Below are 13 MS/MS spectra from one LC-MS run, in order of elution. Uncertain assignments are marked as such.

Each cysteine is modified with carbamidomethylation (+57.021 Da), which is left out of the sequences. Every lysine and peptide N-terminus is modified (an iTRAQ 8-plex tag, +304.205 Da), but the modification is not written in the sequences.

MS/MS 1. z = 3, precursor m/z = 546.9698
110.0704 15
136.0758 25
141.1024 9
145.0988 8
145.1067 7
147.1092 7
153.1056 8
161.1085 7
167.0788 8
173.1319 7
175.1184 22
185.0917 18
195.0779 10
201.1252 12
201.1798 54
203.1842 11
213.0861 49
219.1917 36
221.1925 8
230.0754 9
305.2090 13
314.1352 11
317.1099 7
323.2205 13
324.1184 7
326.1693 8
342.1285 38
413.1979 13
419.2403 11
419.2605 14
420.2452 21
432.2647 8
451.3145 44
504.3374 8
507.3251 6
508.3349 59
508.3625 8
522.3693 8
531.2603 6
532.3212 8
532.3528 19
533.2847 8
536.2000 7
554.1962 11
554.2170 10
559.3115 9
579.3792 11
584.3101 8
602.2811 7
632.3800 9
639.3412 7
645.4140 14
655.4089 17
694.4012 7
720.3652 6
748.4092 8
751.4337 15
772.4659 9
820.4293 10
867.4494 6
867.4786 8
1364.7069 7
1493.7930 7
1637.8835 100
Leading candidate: DRIEGMSIASVR at M+1 (70%); else anything else (30%)
Peaks accounted for: y_1+ (175.12), cleaved tag (305.21), b_1+ (420.25), y_4+ (432.26), b_2-NH3+ (559.31), y_6+ (632.38), b_9++ (639.34), y_8+ (820.43), b_10+ (1364.71), precursor+ (1637.88)

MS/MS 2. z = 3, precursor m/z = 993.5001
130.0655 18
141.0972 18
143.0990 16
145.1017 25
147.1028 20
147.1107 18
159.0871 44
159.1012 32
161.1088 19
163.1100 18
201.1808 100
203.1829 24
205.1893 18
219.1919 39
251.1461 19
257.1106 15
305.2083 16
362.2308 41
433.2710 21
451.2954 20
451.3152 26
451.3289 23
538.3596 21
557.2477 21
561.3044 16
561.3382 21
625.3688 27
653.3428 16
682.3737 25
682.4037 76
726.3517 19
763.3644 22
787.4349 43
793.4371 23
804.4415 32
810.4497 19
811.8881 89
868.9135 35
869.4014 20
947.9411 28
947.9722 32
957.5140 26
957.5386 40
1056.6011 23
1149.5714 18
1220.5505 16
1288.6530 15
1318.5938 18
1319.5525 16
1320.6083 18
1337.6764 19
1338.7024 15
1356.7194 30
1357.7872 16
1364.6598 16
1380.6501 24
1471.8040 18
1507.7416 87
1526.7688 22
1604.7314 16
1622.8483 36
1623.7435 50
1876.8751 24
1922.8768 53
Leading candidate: GAQSRPEFGASDN(+0.98)GGWVFQGSSK (98%)
Modified residues: deamidation on N13; Precursor error: +0.2 ppm; Cleavages seen: 13 of 22
Peaks accounted for: b_1+ (362.23), b_2+ (433.27), y_1+ (451.32), y_2+ (538.36), b_3+ (561.34), b_10++ (653.34), y_4+ (682.40), b_5-NH3+ (787.43), y_5-NH3+ (793.44), y_5+ (810.45), b_13++ (811.89), b_15++ (868.91), y_6+ (957.54), y_7+ (1056.60), b_10-NH3+ (1288.65), y_10-H2O+ (1338.70), y_10+ (1356.72), b_12+ (1507.74), b_13-H2O+ (1604.73), b_16+ (1922.88)

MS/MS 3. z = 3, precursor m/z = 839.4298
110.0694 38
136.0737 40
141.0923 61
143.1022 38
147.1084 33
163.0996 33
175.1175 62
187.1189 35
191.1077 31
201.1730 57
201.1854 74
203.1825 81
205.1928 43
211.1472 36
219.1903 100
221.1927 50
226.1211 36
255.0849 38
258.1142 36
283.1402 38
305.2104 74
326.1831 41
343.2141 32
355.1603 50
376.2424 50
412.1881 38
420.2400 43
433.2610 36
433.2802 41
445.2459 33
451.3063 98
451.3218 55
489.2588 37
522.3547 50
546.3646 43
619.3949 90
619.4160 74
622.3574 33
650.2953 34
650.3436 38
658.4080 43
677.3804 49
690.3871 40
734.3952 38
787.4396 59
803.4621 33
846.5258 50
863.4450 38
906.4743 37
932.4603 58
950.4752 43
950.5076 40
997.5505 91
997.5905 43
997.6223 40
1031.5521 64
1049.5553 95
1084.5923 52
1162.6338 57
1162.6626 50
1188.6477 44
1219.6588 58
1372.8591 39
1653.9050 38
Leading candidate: ANCPSAGGNANLSPLETLTPAR at M+1 (25%); else ANCPSAGGN(+0.98)ANLSPLETLTPAR (10%); else AN(+0.98)CPSAGGNANLSPLETLTPAR (5%); else anything else (60%)
Peaks accounted for (best match): y_1+ (175.12), cleaved tag (305.21), y_3-NH3+ (326.18), y_3+ (343.21), b_1+ (376.24), y_7+ (787.44), y_9+ (997.55), y_10+ (1084.59)

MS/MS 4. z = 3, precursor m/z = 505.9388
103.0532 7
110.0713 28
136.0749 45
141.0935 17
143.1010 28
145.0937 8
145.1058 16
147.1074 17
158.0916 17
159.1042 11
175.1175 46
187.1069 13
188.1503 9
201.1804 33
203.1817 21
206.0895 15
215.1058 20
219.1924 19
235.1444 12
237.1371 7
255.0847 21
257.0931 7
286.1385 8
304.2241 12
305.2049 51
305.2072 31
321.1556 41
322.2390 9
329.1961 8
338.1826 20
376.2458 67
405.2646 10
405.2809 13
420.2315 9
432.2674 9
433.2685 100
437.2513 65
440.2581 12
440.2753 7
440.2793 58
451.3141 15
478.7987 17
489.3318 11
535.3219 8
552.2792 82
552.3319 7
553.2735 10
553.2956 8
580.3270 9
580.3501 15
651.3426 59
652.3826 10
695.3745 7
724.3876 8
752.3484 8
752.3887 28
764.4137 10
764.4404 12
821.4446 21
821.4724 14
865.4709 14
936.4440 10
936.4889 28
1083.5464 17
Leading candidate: QFN(+0.98)GLVDVYR (99%)
Modified residues: deamidation on N3; Precursor error: -5.9 ppm; Cleavages seen: 9 of 9
Peaks accounted for: immonium Y (136.07), y_1-NH3+ (158.09), y_1+ (175.12), internal-N(+0.98)GL (286.14), y_2-NH3+ (321.16), y_2+ (338.18), a_1+ (405.28), y_3-NH3+ (420.23), b_1+ (433.27), y_3+ (437.25), y_4+ (552.28), b_2+ (580.35), y_5+ (651.34), b_3+ (695.37), b_4+ (752.39), y_6+ (764.44), y_7+ (821.44), b_5+ (865.47), y_8+ (936.49), y_9+ (1083.55)

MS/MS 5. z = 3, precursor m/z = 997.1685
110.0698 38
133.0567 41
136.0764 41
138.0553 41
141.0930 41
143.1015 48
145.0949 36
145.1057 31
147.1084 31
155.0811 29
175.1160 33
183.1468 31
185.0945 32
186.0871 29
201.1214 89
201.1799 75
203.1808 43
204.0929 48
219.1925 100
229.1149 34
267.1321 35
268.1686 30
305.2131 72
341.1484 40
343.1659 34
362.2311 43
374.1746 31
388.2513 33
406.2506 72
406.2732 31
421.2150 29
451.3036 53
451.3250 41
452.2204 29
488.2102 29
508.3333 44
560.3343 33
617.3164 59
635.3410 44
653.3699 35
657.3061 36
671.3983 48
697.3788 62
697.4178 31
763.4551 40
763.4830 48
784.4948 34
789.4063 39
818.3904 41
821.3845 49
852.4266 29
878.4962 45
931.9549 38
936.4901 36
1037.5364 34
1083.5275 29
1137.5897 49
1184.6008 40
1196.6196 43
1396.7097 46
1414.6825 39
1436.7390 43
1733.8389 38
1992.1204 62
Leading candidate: TPGHPENFETYGVEVTTGPLGQGIAN (60%); else anything else (40%)
Peaks accounted for: immonium H (110.07), immonium Y (136.08), y_2-H2O+ (186.09), cleaved tag (305.21), b_3+ (560.33), b_14++ (931.95), b_7+ (1037.54), b_8+ (1184.60), b_10+ (1414.68), b_13+ (1733.84)

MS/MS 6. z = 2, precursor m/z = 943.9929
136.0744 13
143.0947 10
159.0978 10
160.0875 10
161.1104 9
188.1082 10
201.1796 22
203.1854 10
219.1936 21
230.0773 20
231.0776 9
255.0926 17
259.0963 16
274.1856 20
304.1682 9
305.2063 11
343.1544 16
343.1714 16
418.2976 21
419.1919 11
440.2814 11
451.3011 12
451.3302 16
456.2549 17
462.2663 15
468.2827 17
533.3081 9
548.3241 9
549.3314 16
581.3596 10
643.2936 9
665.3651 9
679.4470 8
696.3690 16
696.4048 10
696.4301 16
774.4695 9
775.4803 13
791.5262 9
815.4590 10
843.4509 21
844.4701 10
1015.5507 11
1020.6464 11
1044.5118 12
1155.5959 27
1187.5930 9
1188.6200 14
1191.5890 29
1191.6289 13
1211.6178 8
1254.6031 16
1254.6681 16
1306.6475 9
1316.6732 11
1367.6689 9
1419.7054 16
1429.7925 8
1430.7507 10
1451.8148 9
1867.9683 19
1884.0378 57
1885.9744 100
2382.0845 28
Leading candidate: YIDFPAEAVDLSSR (85%); else anything else (15%)
Modified residues: only the fixed ones; Precursor error: -0.8 ppm; Cleavages seen: 6 of 13; Specificity: one end was not made by the enzyme
Peaks accounted for: immonium Y (136.07), a_1+ (440.28), y_4+ (462.27), b_1+ (468.28), b_2+ (581.36), a_4+ (815.46), b_4+ (843.45), y_10+ (1044.51), y_11+ (1191.59), b_8+ (1211.62), y_12+ (1306.65), y_13+ (1419.71)

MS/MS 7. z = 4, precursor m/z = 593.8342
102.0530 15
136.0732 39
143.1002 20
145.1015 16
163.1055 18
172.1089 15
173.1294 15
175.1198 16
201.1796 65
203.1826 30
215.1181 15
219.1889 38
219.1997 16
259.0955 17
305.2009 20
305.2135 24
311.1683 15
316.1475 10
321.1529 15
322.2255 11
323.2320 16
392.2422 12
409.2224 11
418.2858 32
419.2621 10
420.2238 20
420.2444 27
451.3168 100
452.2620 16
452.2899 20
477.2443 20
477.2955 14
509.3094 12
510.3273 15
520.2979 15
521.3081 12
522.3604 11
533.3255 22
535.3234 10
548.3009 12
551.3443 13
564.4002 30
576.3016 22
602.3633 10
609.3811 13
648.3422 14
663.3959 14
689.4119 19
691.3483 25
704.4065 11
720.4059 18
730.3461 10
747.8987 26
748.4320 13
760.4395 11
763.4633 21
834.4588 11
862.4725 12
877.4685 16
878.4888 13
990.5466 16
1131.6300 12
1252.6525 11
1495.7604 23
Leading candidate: DLDYIGRDELLEALK at M+1 (99%)
Modified residues: only the fixed ones; Cleavages seen: 8 of 14
Peaks accounted for: immonium Y (136.07), cleaved tag (305.21), a_1+ (392.24), b_1+ (420.24), y_1+ (451.32), b_2+ (533.33), y_7-H2O++ (551.34), y_2+ (564.40), b_3+ (648.34), b_9++ (691.35), b_10++ (747.90), b_8+ (1252.65)

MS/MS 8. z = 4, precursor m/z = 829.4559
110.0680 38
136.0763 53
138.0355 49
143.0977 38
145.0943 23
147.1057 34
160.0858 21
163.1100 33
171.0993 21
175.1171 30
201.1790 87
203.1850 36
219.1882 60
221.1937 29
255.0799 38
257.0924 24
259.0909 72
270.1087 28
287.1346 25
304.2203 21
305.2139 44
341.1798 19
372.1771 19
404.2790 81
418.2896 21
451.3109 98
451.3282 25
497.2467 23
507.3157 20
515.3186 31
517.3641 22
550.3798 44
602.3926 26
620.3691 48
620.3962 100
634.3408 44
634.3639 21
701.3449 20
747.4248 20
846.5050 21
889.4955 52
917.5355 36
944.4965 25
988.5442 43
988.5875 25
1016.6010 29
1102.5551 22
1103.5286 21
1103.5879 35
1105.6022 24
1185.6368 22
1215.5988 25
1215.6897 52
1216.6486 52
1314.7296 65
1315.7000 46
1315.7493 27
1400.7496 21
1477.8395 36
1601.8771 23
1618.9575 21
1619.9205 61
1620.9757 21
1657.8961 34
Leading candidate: LVQ(+0.98)QEGLAALFSGVSATVLRQTLYSTTR (15%); else LVQQ(+0.98)EGLAALFSGVSATVLRQTLYSTTR (15%); else anything else (70%)
Peaks accounted for (best match): immonium Y (136.08), y_1+ (175.12), cleaved tag (305.21), b_1+ (418.29), b_2+ (517.36), b_9+ (1215.69), b_13-H2O+ (1601.88), b_13+ (1619.92)

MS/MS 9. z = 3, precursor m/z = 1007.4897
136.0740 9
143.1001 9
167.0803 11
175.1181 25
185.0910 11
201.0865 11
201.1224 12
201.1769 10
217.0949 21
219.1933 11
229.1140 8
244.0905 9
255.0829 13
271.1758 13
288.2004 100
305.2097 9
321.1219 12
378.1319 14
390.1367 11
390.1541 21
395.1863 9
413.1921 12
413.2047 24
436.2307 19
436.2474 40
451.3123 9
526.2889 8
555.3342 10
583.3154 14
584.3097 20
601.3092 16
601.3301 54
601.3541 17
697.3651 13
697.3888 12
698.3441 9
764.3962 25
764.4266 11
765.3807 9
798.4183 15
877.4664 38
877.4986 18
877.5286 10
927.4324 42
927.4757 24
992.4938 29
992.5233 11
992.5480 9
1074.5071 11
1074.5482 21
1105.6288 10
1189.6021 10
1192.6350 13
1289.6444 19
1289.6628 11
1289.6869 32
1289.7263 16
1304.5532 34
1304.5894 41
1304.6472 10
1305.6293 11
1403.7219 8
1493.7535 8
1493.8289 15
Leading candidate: MFNTEFN(+0.98)DIAENPSLDLYPTDLR (75%); else MFNTEFNDIAENPSLDLYPTDLR at M+1 (20%)
Peaks accounted for (best match): immonium Y (136.07), internal-PS-H2O (167.08), y_1+ (175.12), internal-PS (185.09), internal-AE (201.09), internal-SL (201.12), internal-EN (244.09), y_2-NH3+ (271.18), y_2+ (288.20), cleaved tag (305.21), b_1+ (436.25), a_2+ (555.33), b_2+ (583.32), y_5-NH3+ (584.31), y_5+ (601.33), b_3+ (697.37), y_6+ (764.40), b_4+ (798.42), y_7+ (877.47), y_8+ (992.49), b_6+ (1074.51), y_10+ (1192.64), y_11+ (1289.66), b_8+ (1304.59), y_12+ (1403.72)

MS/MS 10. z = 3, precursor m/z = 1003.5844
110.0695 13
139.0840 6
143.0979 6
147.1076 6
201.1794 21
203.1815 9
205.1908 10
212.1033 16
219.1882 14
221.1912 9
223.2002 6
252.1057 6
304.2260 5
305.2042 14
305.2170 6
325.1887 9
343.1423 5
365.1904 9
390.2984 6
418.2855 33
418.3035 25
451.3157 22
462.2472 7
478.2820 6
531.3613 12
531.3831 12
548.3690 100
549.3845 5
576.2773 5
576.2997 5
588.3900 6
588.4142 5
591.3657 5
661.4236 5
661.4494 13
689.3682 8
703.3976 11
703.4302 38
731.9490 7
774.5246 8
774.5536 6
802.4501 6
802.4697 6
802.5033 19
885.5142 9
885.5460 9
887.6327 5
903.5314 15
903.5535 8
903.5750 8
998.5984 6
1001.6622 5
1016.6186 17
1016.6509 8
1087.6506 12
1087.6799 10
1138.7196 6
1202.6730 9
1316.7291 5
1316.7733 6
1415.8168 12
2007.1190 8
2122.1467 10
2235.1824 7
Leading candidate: LLGDVTIAN(+0.98)GGVMPNIHNLLLPK (95%)
Modified residues: deamidation on N9; Precursor error: -1.3 ppm; Cleavages seen: 18 of 22
Peaks accounted for: immonium H (110.07), internal-PN (212.10), internal-HN (252.11), internal-PNI (325.19), internal-MPN (343.14), internal-NIH (365.19), a_1+ (390.30), b_1+ (418.30), y_1+ (451.32), internal-PNIH (462.25), b_2+ (531.38), y_2+ (548.37), y_3+ (661.45), internal-PNIHNL (689.37), b_4+ (703.43), y_10++ (731.95), y_4+ (774.52), b_5+ (802.50), b_6-H2O+ (885.55), y_5+ (887.63), b_6+ (903.55), y_6+ (1001.66), b_7+ (1016.62), b_8+ (1087.68), y_7+ (1138.72), b_9+ (1202.67), b_11+ (1316.73), b_12+ (1415.82), b_18+ (2122.15), b_19+ (2235.18)

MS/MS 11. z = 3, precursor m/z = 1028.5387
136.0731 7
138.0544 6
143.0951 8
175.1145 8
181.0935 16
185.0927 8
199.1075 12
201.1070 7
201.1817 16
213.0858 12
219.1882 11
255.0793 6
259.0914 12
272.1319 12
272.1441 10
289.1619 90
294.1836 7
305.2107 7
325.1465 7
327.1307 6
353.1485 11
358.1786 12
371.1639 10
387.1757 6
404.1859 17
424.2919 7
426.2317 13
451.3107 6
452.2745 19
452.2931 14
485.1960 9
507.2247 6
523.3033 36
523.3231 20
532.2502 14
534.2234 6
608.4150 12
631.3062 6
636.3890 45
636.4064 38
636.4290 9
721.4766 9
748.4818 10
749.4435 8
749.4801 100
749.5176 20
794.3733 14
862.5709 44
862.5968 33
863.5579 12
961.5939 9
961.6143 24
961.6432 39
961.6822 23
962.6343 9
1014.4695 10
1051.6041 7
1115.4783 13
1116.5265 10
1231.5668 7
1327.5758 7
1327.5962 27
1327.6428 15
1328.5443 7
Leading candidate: FALLLVPTLNPDGTPDTGYYVQN(+0.98)NR (98%)
Modified residues: deamidation on N23; Precursor error: +0.8 ppm; Cleavages seen: 13 of 24
Peaks accounted for: immonium Y (136.07), internal-PD-CO (185.09), internal-PT (199.11), internal-PD (213.09), y_2-NH3+ (272.13), y_2+ (289.16), cleaved tag (305.21), internal-NPD (327.13), y_3+ (404.19), a_1+ (424.29), internal-PTLN (426.23), b_1+ (452.27), b_2+ (523.32), y_4+ (532.25), internal-PDTGY (534.22), a_3+ (608.42), y_5+ (631.31), b_3+ (636.41), b_4+ (749.48), y_6+ (794.37), b_5+ (862.57), b_6+ (961.64), y_8+ (1014.47), y_11+ (1327.60)

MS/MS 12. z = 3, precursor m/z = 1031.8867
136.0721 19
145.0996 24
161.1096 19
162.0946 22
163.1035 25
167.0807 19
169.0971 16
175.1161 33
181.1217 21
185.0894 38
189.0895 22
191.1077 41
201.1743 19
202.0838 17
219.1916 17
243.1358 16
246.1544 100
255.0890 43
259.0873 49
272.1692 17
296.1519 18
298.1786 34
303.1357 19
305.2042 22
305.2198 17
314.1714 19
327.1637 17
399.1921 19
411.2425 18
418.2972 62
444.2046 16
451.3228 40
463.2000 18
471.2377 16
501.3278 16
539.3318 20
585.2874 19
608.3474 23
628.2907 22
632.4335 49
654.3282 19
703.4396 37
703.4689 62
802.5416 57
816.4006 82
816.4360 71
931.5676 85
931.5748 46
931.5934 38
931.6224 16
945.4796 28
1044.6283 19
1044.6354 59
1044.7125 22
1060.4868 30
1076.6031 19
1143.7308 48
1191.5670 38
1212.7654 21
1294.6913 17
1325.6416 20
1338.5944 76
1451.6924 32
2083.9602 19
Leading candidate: LTIAVELVSNPSIIFMDEPTSGLDAR at M+1 (95%)
Modified residues: only the fixed ones; Cleavages seen: 13 of 25
Peaks accounted for: y_1+ (175.12), y_2+ (246.15), internal-PSI (298.18), b_1+ (418.30), b_2-H2O+ (501.33), b_3+ (632.43), b_4+ (703.47), b_5+ (802.54), y_8+ (816.44), b_6+ (931.57), y_9+ (945.48), y_10+ (1060.49), b_8+ (1143.73), b_9-H2O+ (1212.77), y_12+ (1338.59), y_13+ (1451.69)

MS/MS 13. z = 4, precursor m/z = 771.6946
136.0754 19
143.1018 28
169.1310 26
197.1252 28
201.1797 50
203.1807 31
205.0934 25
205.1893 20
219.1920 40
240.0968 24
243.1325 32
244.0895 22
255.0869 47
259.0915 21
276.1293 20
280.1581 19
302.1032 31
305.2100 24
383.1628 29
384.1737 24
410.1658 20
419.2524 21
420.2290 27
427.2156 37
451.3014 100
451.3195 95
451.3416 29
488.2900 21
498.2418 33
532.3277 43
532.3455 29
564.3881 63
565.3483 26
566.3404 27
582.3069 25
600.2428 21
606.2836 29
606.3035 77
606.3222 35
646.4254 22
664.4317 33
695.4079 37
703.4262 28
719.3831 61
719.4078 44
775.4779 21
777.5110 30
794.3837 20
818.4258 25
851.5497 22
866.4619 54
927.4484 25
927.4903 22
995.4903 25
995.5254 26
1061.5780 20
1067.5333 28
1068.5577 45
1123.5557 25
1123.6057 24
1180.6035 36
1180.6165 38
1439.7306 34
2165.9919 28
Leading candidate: NYLEDQLLGFALVPLSEVLVNK at M+1 (90%)
Modified residues: only the fixed ones; Cleavages seen: 7 of 21
Peaks accounted for: immonium Y (136.08), b_1+ (419.25), y_1+ (451.32), y_3+ (664.43), b_3+ (695.41), y_4+ (777.51), b_6+ (1067.53), b_7+ (1180.62)

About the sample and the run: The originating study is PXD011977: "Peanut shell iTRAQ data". Organism(s): Arachis hypogaea. Recorded for this sample: run type: fraction series; material: shell; extract: high-pH reversed-phase peptide fraction; itraq channels: mixed treatment conditions. Protein digestion was performed with trypsin. Which instrument? TripleTOF 5600.